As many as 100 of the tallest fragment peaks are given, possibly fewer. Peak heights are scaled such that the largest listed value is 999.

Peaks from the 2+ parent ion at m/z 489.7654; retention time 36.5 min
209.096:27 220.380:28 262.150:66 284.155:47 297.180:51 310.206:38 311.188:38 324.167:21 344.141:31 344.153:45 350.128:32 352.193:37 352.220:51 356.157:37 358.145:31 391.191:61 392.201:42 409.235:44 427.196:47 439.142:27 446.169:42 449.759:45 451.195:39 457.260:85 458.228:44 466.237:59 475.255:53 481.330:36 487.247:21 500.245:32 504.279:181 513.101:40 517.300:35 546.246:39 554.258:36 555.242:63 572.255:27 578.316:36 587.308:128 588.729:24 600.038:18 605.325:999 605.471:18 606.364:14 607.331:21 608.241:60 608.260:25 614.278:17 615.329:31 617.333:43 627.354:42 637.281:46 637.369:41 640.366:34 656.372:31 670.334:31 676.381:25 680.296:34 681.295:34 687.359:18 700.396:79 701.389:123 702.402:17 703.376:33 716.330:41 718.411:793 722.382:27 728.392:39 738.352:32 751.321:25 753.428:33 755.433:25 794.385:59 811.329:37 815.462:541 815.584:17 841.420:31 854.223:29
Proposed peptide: YPLTLESR
Certainty: very strong
PTMs: none
Precursor mass error: -2.0 ppm
Bonds covered: 6 of 7
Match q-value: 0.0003
Neutral mass: 977.516 Da
Residues whose order the peaks leave open: S7-R8
Fragment matches: 262.150 is y_2, 391.191 is y_3, 504.279 is y_4, 605.325 is y_5, 718.411 is y_6, 815.462 is y_7, 475.255 is b_4, 487.247 is y_4-NH3, 587.308 is y_5-H2O, 700.396 is y_6-H2O, 701.389 is y_6-NH3

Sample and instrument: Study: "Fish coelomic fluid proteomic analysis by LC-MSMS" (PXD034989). The peptides come from proteins digested with trypsin. Run on timsTOF Pro.